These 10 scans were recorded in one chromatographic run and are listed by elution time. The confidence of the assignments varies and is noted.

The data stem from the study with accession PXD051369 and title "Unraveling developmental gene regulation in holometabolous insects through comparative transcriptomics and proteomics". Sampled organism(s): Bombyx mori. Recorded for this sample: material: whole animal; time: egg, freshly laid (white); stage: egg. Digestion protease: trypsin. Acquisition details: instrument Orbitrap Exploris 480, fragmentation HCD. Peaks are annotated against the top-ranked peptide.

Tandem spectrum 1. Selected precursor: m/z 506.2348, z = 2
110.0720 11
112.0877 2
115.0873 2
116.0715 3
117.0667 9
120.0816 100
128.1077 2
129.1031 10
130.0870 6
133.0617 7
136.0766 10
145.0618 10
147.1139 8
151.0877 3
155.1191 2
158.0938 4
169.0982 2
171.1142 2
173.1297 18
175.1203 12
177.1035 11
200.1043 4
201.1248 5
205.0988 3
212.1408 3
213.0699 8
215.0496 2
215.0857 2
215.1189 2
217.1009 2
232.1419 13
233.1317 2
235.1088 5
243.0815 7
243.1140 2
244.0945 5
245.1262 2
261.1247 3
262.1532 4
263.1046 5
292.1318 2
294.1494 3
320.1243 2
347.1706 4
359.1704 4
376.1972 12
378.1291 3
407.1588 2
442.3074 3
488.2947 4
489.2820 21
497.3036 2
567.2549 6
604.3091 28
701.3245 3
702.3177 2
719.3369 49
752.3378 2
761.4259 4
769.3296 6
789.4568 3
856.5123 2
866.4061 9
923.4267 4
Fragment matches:
175.1203 y1+ +R
262.1532 y2+ +S
376.1972 y3+ +N
489.2820 y4+ +I
604.3091 y5+ +D
719.3369 y6+ +D
866.4061 y7+ +F
923.4267 y8+ +G
145.0618 b2+ +SG
292.1318 b3+ +F
407.1588 b4+ +D
158.0938 y1-NH3+
245.1262 y2-NH3+
359.1704 y3-NH3+
701.3245 y6-H2O+
117.0667 a2+
177.1035 internal GF-CO
205.0988 internal GF
235.1088 internal FD-CO
263.1046 internal FD
320.1243 internal GFD
378.1291 internal FDD
112.0877 immonium R-NH3
120.0816 immonium F
Hits:
  SGFDDINSR via the M+1 peak | 0.99
Chemical formula: C41H63N13O17 | Calculated mass: 1009.4465 Da | Explained intensity: 62%

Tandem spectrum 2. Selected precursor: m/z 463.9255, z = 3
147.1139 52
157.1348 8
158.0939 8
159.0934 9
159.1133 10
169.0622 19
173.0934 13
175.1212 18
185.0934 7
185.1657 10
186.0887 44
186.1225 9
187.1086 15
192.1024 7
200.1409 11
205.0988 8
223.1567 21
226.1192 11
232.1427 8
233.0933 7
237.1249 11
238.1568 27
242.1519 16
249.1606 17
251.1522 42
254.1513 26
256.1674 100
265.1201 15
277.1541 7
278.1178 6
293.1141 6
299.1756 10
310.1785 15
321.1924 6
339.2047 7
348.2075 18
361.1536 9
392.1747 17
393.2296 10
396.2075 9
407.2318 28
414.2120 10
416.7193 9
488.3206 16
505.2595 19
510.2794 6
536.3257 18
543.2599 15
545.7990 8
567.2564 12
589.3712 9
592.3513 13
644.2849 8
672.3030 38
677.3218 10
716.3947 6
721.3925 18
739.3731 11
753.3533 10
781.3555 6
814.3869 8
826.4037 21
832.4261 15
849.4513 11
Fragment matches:
147.1139 y1+ +K
310.1785 y2+ +Y
407.2318 y3+ +P
592.3513 y5+ +GK
721.3925 y6+ +E
849.4513 y7+ +Q
510.2794 y9++ +GL
545.7990 y10++ +A
186.0887 b2+ +AN
299.1756 b3+ +I
832.4261 y7-NH3+
416.7193 y7-NH3++
169.0622 b2-NH3+
158.0939 a2+
242.1519 internal IAG
Hits:
  ANIAGLQEGKPYK via the M+1 peak | 0.99
Chemical formula: C62H101N17O19 | Calculated mass: 1387.7460 Da | Explained intensity: 27%

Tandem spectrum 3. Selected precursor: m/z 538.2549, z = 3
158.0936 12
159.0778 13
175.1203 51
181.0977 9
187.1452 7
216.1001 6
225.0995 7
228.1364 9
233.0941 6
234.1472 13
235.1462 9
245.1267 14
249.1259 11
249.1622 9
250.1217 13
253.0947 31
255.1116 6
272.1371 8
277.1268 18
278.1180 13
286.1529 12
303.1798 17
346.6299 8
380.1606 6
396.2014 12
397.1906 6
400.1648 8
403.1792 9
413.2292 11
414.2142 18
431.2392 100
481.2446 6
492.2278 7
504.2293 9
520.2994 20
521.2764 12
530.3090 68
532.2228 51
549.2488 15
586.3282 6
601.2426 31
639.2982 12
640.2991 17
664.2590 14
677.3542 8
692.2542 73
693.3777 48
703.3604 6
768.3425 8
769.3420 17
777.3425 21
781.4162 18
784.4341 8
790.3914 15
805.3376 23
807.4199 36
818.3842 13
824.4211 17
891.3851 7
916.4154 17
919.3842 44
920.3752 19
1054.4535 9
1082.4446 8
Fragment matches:
175.1203 y1+ +R
303.1798 y2+ +Q
431.2392 y3+ +Q
530.3090 y4+ +V
693.3777 y5+ +Y
807.4199 y6+ +N
272.1371 b2+ +DR
403.1792 b3+ +M
532.2228 b4+ +E
692.2542 b5+ +C(cam)
346.6299 b5++
805.3376 b6+ +L
919.3842 b7+ +N
1082.4446 b8+ +Y
158.0936 y1-NH3+
286.1529 y2-NH3+
413.2292 y3-H2O+
414.2142 y3-NH3+
790.3914 y6-NH3+
255.1116 b2-NH3+
504.2293 a4+
664.2590 a5+
777.3425 a6+
891.3851 a7+
1054.4535 a8+
228.1364 internal LN
250.1217 internal NY-CO
278.1180 internal NY
Hits:
  DRMEC(cam)LNYVQQR via the M+1 peak | 0.99
Chemical formula: C65H106N22O22S2 | Calculated mass: 1610.7293 Da | Explained intensity: 62%

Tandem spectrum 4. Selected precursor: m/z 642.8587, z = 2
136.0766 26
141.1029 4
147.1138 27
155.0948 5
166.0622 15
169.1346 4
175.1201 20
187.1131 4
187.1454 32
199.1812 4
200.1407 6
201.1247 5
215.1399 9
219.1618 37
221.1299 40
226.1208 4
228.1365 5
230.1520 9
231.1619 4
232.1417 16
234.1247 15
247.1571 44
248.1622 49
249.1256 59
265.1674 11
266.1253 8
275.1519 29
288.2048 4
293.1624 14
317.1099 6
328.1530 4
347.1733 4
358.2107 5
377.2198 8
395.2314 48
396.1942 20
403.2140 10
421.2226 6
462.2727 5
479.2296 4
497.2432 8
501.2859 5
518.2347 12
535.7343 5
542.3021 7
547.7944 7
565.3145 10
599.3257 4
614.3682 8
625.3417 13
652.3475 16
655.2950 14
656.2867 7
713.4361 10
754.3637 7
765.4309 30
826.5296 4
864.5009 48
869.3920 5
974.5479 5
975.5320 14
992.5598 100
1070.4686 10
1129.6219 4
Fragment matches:
175.1201 y1+ +R
288.2048 y2+ +L
565.3145 y4+ +YN
652.3475 y5+ +S
765.4309 y6+ +I
864.5009 y7+ +V
992.5598 y8+ +Q
1129.6219 y9+ +H
293.1624 b2+ +(ac)-IH
421.2226 b3+ +Q
974.5479 y8-H2O+
975.5320 y8-NH3+
275.1519 b2-H2O+
403.2140 b3-H2O+
265.1674 a2+
136.0766 immonium Y
Hits:
  (ac)-IHQVISYNLR | 0.75

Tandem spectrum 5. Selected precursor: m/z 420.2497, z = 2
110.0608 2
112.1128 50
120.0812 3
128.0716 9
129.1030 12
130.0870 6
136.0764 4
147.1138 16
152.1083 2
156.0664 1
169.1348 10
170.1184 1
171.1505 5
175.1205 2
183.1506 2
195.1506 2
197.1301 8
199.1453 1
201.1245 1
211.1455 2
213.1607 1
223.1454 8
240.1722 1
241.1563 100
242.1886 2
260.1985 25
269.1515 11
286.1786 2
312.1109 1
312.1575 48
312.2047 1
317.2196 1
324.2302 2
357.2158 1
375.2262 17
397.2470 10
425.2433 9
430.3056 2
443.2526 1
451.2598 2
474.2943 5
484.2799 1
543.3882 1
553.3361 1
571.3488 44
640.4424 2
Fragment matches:
147.1138 y1+ +K
260.1985 y2+ +L
375.2262 y3+ +D
474.2943 y4+ +V
571.3488 y5+ +P
286.1786 y5++
156.0664 b1+ +(+26)-E
269.1515 b2+ +L
129.1030 y1-H2O+
130.0870 y1-NH3+
242.1886 y2-H2O+
357.2158 y3-H2O+
553.3361 y5-H2O+
128.0716 a1+
241.1563 a2+
169.1348 internal PV-CO
183.1506 internal LP-CO
197.1301 internal PV
211.1455 internal LP
312.1575 internal PVD
425.2433 internal LPVD
Hits:
  (+26)-ELPVDLK | 0.90
Calculated mass: 838.4800 Da | Explained intensity: 75%

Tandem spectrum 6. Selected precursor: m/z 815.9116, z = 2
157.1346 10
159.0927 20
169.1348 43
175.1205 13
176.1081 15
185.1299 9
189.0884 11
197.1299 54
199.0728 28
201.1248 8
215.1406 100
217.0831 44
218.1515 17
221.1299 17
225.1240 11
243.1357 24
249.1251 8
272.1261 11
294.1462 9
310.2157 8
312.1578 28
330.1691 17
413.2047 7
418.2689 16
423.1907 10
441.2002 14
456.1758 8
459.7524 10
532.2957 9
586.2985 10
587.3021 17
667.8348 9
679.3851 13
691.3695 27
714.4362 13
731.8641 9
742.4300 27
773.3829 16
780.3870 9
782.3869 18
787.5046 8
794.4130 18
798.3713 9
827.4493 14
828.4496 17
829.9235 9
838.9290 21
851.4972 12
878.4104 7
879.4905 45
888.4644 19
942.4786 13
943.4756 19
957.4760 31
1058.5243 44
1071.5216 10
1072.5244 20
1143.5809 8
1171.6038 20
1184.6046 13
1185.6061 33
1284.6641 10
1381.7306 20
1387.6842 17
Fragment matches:
218.1515 y2+ +AK
418.2689 y4+ +SI
679.3851 y6+ +NF
794.4130 y7+ +D
957.4760 y8+ +Y
1058.5243 y9+ +T
1171.6038 y10+ +L
1387.6842 y12+ +SE
243.1357 b2+ +EI
330.1691 b3+ +S
201.1248 y2-NH3+
225.1240 b2-H2O+
312.1578 b3-H2O+
441.2002 b4-H2O+
215.1406 a2+
Hits:
  EISELTYDNFSIAK via the M+1 peak | 0.99
Chemical formula: C73H112N16O26 | Calculated mass: 1628.7934 Da | Explained intensity: 32%

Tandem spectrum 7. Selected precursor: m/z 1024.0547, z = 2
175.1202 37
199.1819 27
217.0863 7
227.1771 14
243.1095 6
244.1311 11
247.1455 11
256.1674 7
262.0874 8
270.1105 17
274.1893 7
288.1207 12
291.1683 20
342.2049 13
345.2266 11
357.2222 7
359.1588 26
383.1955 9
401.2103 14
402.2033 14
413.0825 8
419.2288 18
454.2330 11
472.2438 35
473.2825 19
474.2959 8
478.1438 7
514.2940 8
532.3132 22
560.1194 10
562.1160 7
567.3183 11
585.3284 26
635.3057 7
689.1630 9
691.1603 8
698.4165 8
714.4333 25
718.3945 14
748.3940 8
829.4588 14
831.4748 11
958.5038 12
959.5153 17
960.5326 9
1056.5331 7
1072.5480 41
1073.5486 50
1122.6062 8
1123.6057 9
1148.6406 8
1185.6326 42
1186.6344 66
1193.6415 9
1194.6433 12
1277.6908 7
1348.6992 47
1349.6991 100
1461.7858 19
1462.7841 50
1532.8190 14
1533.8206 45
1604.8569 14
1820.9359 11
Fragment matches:
175.1202 y1+ +R
274.1893 y2+ +V
345.2266 y3+ +A
473.2825 y5+ +GA
714.4333 y7+ +QI
829.4588 y8+ +D
958.5038 y9+ +E
1072.5480 y10+ +N
1185.6326 y11+ +L
1348.6992 y12+ +Y
1461.7858 y13+ +L
1532.8190 y14+ +A
227.1771 b2+ +LI
342.2049 b3+ +D
514.2940 b5+ +TA
585.3284 b6+ +A
698.4165 b7+ +L
567.3183 b6-H2O+
199.1819 a2+
244.1311 internal TAA
256.1674 internal AAL
270.1105 internal DTA-H2O
288.1207 internal DTA
359.1588 internal DTAA
419.2288 internal AALY
959.5153 y9+ 13C
1073.5486 y10+ 13C
1186.6344 y11+ 13C
1349.6991 y12+ 13C
1462.7841 y13+ 13C
1533.8206 y14+ 13C
Hits:
  LIDTAALYLNEDQIGAAVR via the M+1 peak | 0.99
Chemical formula: C90H148N24O30 | Calculated mass: 2045.0793 Da | Explained intensity: 70%

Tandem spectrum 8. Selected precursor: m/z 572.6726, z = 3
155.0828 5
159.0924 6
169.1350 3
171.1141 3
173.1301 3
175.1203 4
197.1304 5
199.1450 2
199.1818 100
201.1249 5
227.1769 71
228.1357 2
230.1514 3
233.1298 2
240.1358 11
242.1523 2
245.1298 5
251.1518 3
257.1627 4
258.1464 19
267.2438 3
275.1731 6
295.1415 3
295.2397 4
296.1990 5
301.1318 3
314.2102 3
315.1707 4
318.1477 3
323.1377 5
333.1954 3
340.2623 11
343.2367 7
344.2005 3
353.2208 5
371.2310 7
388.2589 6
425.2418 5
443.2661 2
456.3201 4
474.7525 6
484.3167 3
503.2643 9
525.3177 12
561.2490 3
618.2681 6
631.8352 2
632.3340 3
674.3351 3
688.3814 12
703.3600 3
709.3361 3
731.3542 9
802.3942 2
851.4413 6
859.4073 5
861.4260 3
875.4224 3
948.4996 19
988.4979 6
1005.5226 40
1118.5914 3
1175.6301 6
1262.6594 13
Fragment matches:
275.1731 y2+ +QK
388.2589 y3+ +L
525.3177 y4+ +H
688.3814 y5+ +Y
851.4413 y6+ +Y
948.4996 y7+ +P
474.7525 y7++
1005.5226 y8+ +G
503.2643 y8++
1175.6301 y10+ +GI
1262.6594 y11+ +S
631.8352 y11++
227.1769 b2+ +LL
340.2623 b3+ +L
257.1627 y2-H2O+
258.1464 y2-NH3+
371.2310 y3-NH3+
988.4979 y8-NH3+
199.1818 a2+
155.0828 internal GP
171.1141 internal GI
173.1301 internal LS-CO
201.1249 internal LS
228.1357 internal GIG
242.1523 internal LQ
251.1518 internal HL
296.1990 internal LLS-H2O
301.1318 internal YH
314.2102 internal LLS
315.1707 internal SGIG
318.1477 internal GPY
561.2490 internal PYYH
674.3351 internal PYYHL
802.3942 internal PYYHLQ
632.3340 y11++ 13C
Hits:
  LLLLSGIGPYYHLQK via the M+1 peak | 0.99
Chemical formula: C83H131N19O20 | Calculated mass: 1713.9818 Da | Explained intensity: 77%

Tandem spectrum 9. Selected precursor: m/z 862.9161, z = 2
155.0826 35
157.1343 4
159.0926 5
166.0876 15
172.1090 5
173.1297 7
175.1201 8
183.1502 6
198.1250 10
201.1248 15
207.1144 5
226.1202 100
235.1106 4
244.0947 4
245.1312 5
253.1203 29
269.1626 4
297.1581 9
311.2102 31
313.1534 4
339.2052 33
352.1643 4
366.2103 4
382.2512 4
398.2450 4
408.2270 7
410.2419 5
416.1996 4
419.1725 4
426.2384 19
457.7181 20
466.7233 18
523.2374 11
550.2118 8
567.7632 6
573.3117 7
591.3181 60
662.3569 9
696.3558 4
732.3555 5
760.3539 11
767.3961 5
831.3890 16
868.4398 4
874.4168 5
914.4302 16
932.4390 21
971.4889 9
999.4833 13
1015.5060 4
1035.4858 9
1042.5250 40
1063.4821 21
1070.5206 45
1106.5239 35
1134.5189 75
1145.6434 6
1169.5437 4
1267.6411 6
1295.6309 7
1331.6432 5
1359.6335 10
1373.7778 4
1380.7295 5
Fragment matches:
166.0876 y1+ +F
253.1203 y2+ +S
591.3181 y6+
662.3569 y7+ +A
419.1725 b3+ +M(ox)RD
550.2118 b4+ +M
760.3539 b6+ +PI
831.3890 b7+ +A
932.4390 b8+ +T
466.7233 b8++
1063.4821 b9+ +M
1134.5189 b10+ +A
567.7632 b10++
1359.6335 b13+ +PGA
235.1106 y2-H2O+
573.3117 y6-H2O+
696.3558 b6-CH4SO+
767.3961 b7-CH4SO+
868.4398 b8-CH4SO+
914.4302 b8-H2O+
457.7181 b8-H2O++
999.4833 b9-CH4SO+
523.2374 b9-H2O++
1070.5206 b10-CH4SO+
1295.6309 b13-CH4SO+
732.3555 a6+
1035.4858 a9+
1106.5239 a10+
1331.6432 a13+
226.1202 internal APG
297.1581 internal APGA
339.2052 internal PGAL
426.2384 internal PGALS
Hits:
  M(ox)RDMPIATMAPGALSF | 0.90
  MRDM(ox)PIATMAPGALSF | 0.10
The fragments leave the site open.
Chemical formula: C74H121N19O22S3 | Calculated mass: 1723.8096 Da | Explained intensity: 71% | Termini: one end was not made by the enzyme

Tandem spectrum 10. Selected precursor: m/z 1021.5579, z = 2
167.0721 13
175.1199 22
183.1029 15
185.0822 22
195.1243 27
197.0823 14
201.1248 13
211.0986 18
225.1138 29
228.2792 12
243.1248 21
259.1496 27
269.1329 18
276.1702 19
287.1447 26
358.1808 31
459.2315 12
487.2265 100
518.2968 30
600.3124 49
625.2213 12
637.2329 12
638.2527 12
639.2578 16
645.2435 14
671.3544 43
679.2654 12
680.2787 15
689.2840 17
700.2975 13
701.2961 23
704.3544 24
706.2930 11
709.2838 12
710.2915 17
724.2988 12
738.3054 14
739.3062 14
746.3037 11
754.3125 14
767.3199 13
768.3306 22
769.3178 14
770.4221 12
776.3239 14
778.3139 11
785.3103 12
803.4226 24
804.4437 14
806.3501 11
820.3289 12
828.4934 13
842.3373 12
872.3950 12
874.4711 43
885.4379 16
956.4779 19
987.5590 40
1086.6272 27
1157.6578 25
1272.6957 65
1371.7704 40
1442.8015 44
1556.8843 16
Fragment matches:
175.1199 y1+ +R
276.1702 y2+ +T
518.2968 y4+ +LE
704.3544 y6+ +AD
803.4226 y7+ +V
874.4711 y8+ +A
987.5590 y9+ +L
1086.6272 y10+ +V
1157.6578 y11+ +A
1272.6957 y12+ +D
1371.7704 y13+ +V
1442.8015 y14+ +A
287.1447 b2+ +(+26)-LM(ox)
358.1808 b3+ +A
487.2265 b4+ +E
600.3124 b5+ +I
671.3544 b6+ +A
770.4221 b7+ +V
885.4379 b8+ +D
956.4779 b9+ +A
269.1329 b2-H2O+
259.1496 a2+
459.2315 a4+
Hits:
  (+26)-LM(ox)AEIAVDAVLAVADLETR | 0.90
Calculated mass: 2041.0765 Da | Explained intensity: 55%